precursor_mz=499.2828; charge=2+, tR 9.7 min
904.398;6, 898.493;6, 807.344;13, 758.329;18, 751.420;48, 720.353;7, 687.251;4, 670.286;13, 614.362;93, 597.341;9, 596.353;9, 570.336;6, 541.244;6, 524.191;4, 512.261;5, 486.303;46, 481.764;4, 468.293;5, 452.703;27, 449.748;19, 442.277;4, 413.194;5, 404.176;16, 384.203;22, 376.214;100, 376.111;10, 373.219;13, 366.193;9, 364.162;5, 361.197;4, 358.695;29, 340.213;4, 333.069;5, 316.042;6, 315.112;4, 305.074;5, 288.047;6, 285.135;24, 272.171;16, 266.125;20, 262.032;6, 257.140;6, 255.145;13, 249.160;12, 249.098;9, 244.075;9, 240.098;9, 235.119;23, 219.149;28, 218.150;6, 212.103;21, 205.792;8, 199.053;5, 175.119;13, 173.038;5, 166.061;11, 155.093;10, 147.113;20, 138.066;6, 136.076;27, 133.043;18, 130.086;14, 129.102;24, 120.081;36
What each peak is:
175.119	y(1) +R
361.197	y(2) +W
614.362	y(4) +RP
751.420	y(5) +H
376.214	y(5)(2+)
898.493	y(6) +F
449.748	y(6)(2+)
384.203	b(3) +VFH
596.353	y(4)-18
597.341	y(4)-17
366.193	b(3)-18
219.149	a(2)
120.081	immonium F
Call: VFHRPWR
Estimated confidence: 70%
Competing matches: VFHPRWR 10%; none of these 20%
Two adjacent residues could be the other way round.
Observed mass: 996.551 Da

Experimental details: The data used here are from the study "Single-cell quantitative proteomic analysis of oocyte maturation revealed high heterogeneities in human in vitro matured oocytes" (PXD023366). Sample source (organism): Homo sapiens. Conditions of this sample: material: oocyte (single cell); time: germinal vesicle stage; treatment: none (immature). The proteins had been digested by trypsin. Recorded with HCD fragmentation (instrument: Q Exactive HF).